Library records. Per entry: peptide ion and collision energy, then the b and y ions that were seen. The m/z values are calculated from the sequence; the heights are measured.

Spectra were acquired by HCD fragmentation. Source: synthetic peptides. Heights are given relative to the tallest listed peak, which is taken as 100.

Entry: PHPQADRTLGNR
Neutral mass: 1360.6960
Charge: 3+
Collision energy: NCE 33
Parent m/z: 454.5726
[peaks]
564.299 Th / 100 [y10++], 235.119 Th / 28 [b2+], 358.712 Th / 5 [y6++], 632.829 Th / 4 [y11++], 175.119 Th / 3 [y1+]
515.773 Th / 3 [y9++], 416.225 Th / 2 [y7++], 560.315 Th / 1 [y5+], 451.744 Th / 1 [y8++]
//

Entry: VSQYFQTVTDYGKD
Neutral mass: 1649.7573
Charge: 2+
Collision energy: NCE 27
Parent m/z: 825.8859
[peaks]
1173.542 Th / 100 [y10+], 698.299 Th / 79 [y6+], 1336.606 Th / 69 [y11+], 898.415 Th / 69 [y8+], 1026.474 Th / 58 [y9+]
482.225 Th / 52 [y4+], 319.161 Th / 52 [y3+], 315.166 Th / 39 [b3+], 797.368 Th / 35 [y7+], 597.251 Th / 31 [y5+]
478.230 Th / 30 [b4+], 262.140 Th / 16 [y2+], 732.836 Th / 15 [y12++], 625.298 Th / 14 [b5+], 187.108 Th / 13 [b2+]
753.357 Th / 10 [b6+], 854.404 Th / 9 [b7+], 776.352 Th / 8 [y13++], 1464.664 Th / 6 [y12+], 1551.696 Th / 6 [y13+]
668.806 Th / 4 [y11++], 953.473 Th / 4 [b8+], 1169.547 Th / 3 [b10+], 513.741 Th / 2 [y9++], 587.275 Th / 2 [y10++]
1054.520 Th / 2 [b9+]
//

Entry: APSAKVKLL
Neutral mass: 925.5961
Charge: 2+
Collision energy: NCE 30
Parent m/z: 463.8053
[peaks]
428.287 Th / 100 [y8++], 758.513 Th / 26 [y7+], 398.258 Th / 15 [b8++], 169.097 Th / 14 [b2+], 245.186 Th / 10 [y2+]
379.760 Th / 9 [y7++], 671.481 Th / 8 [y6+], 373.281 Th / 7 [y3+], 132.102 Th / 7 [y1+], 554.330 Th / 7 [b6+]
600.444 Th / 6 [y5+], 256.129 Th / 5 [b3+], 472.349 Th / 5 [y4+], 682.425 Th / 4 [b7+], 855.566 Th / 4 [y8+]
795.509 Th / 4 [b8+], 327.166 Th / 3 [b4+], 341.716 Th / 1 [b7++], 336.244 Th / 1 [y6++], 300.726 Th / 1 [y5++]
228.134 Th / 1 [b5++]
//

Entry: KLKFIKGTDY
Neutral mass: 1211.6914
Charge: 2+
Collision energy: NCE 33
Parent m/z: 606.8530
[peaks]
971.520 Th / 100 [y8+], 583.272 Th / 63 [y5+], 843.425 Th / 60 [y7+], 516.316 Th / 54 [b9++], 182.081 Th / 53 [y1+]
1084.604 Th / 39 [y9+], 242.186 Th / 36 [b2+], 696.356 Th / 30 [y6+], 486.263 Th / 27 [y8++], 517.350 Th / 24 [b4+]
630.434 Th / 22 [b5+], 297.108 Th / 21 [y2+], 370.281 Th / 13 [b3+], 758.529 Th / 12 [b6+], 542.805 Th / 8 [y9++]
458.803 Th / 8 [b8++], 916.598 Th / 7 [b8+], 1031.625 Th / 5 [b9+], 455.177 Th / 5 [y4+]
//

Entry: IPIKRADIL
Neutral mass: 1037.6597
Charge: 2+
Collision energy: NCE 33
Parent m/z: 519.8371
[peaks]
463.295 Th / 100 [y8++], 397.748 Th / 27 [b7++], 925.583 Th / 26 [y8+], 828.530 Th / 22 [y7+], 715.446 Th / 22 [y6+]
794.488 Th / 8 [b7+], 211.144 Th / 8 [b2+], 454.290 Th / 6 [b8++], 132.102 Th / 4 [y1+], 587.351 Th / 4 [y5+]
245.186 Th / 2 [y2+], 414.769 Th / 2 [y7++], 907.572 Th / 1 [b8+], 358.227 Th / 1 [y6++], 608.424 Th / 1 [b5+]
324.228 Th / 1 [b3+]
//

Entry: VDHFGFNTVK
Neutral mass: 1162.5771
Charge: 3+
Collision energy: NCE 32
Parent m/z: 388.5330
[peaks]
147.113 Th / 100 [y1+], 812.430 Th / 60 [y7+], 352.162 Th / 49 [b3+], 352.164 Th / 49 [b6++], 246.181 Th / 47 [y2+]
665.362 Th / 45 [y6+], 556.251 Th / 39 [b5+], 461.272 Th / 37 [y4+], 347.229 Th / 36 [y3+], 532.762 Th / 21 [y9++]
475.248 Th / 19 [y8++], 703.320 Th / 14 [b6+], 608.340 Th / 11 [y5+], 499.230 Th / 8 [b4+], 409.185 Th / 4 [b7++]
817.363 Th / 4 [b7+]
//

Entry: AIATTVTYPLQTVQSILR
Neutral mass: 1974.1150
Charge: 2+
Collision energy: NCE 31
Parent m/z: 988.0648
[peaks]
1154.689 Th / 100 [y10+], 1418.800 Th / 43 [y12+], 1317.753 Th / 25 [y11+], 185.128 Th / 13 [b2+], 1517.869 Th / 10 [y13+]
256.166 Th / 8 [b3+], 816.494 Th / 7 [y7+], 1618.916 Th / 6 [y14+], 944.552 Th / 5 [y8+], 357.213 Th / 5 [b4+]
175.119 Th / 5 [y1+], 488.319 Th / 4 [y4+], 616.378 Th / 4 [y5+], 659.380 Th / 4 [y11++], 1057.636 Th / 4 [y9+]
577.848 Th / 3 [y10++], 715.446 Th / 3 [y6+], 288.203 Th / 3 [y2+], 658.377 Th / 3 [b7+], 458.261 Th / 2 [b5+]
557.329 Th / 2 [b6+], 1719.964 Th / 2 [y15+], 401.287 Th / 1 [y3+], 1791.001 Th / 1 [y16+], 821.440 Th / 1 [b8+]
//

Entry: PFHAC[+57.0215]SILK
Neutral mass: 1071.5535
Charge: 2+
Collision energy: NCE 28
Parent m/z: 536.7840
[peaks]
414.723 Th / 100 [y7++], 828.440 Th / 49 [y7+], 691.381 Th / 43 [y6+], 488.258 Th / 40 [y8++], 147.113 Th / 23 [y1+]
245.128 Th / 20 [b2+], 382.187 Th / 17 [b3+], 260.197 Th / 13 [y2+], 620.344 Th / 11 [y5+], 926.455 Th / 11 [b8+]
813.371 Th / 11 [b7+], 975.508 Th / 9 [y8+], 453.224 Th / 5 [b4+], 407.189 Th / 4 [b7++], 700.287 Th / 3 [b6+]
460.313 Th / 3 [y4+], 613.255 Th / 3 [b5+], 463.731 Th / 2 [b8++], 373.281 Th / 1 [y3+]
//

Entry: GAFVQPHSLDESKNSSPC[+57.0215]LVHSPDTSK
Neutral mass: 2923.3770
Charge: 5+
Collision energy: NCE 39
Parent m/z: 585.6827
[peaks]
547.272 Th / 100 [y5+], 634.304 Th / 77 [y6+], 335.193 Th / 70 [y3+], 129.066 Th / 66 [b2+], 771.363 Th / 53 [y7+]
147.113 Th / 49 [y1+], 234.145 Th / 43 [y2+], 620.803 Th / 33 [y11++], 386.185 Th / 28 [y7++], 276.134 Th / 26 [b3+]
1240.599 Th / 21 [y11+], 870.432 Th / 20 [y8+], 375.203 Th / 15 [b4+], 450.219 Th / 14 [y4+], 983.516 Th / 10 [y9+]
572.277 Th / 8 [y10++], 664.319 Th / 7 [y12++], 1143.546 Th / 6 [y10+], 1094.513 Th / 5 [y20++], 504.248 Th / 5 [b14+++]
764.857 Th / 5 [y14++], 707.835 Th / 5 [y13++], 872.420 Th / 5 [y16++], 1414.663 Th / 4 [y13+], 414.205 Th / 4 [y11+++]
1327.631 Th / 3 [y12+], 775.697 Th / 3 [y21+++], 994.455 Th / 3 [y18++], 663.306 Th / 3 [y18+++], 764.367 Th / 3 [b21+++]
533.258 Th / 3 [b15+++], 510.240 Th / 2 [y14+++], 698.846 Th / 2 [b13++], 828.904 Th / 2 [y15++], 435.719 Th / 2 [y8++]
808.048 Th / 2 [y22+++], 492.261 Th / 2 [y9++]
//